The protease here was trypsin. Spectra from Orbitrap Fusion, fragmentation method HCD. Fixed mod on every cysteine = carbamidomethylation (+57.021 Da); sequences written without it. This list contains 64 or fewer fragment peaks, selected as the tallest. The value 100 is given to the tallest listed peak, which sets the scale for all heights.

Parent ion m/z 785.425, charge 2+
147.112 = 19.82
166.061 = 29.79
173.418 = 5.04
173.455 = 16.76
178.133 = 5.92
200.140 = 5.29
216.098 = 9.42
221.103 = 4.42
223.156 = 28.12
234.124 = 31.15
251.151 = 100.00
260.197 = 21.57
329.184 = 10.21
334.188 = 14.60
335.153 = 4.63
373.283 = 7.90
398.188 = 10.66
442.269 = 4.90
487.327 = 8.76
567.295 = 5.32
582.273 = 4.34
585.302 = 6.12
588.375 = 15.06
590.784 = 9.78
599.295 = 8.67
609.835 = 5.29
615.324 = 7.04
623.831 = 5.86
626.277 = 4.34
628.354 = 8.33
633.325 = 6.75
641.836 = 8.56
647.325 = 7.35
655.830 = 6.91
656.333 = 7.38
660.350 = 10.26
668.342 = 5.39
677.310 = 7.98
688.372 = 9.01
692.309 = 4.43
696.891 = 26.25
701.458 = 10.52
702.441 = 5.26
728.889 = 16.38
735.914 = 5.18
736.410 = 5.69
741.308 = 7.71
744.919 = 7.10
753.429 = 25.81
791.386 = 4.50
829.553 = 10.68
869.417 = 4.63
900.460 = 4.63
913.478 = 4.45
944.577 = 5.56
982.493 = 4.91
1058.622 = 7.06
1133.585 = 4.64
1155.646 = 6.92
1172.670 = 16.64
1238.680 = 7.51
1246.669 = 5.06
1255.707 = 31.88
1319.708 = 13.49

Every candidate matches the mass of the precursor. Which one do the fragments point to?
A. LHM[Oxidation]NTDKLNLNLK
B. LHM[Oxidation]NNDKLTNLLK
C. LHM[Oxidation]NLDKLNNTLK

B, i.e. LHM[Oxidation]NNDKLTNLLK. Match counts for b and y ions: 11 for A, 20 for B and 10 for C.

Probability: 0.99
Assignments: 147.11 (y1), 216.10 (internal TN), 223.16 (a2), 251.15 (b2), 260.20 (y2), 329.18 (internal LTN), 334.19 (b3-64), 373.28 (y3), 398.19 (b3), 442.27 (internal LTNL), 487.33 (y4), 588.38 (y5), 590.78 (b10-17^2), 599.30 (b10^2), 626.28 (b5), 628.35 (y11-64^2), 647.33 (b11-17^2), 655.83 (b11^2), 656.33 (b11^2 isotope), 660.35 (y11^2), 696.89 (y12-64^2), 701.46 (y6), 728.89 (y12^2), 741.31 (b6), 753.43 (prec-64^2), 829.55 (y7), 944.58 (y8), 982.49 (b8), 1058.62 (y9), 1155.65 (y10-17), 1172.67 (y10), 1246.67 (b11-64), 1255.71 (y11-64), 1319.71 (y11)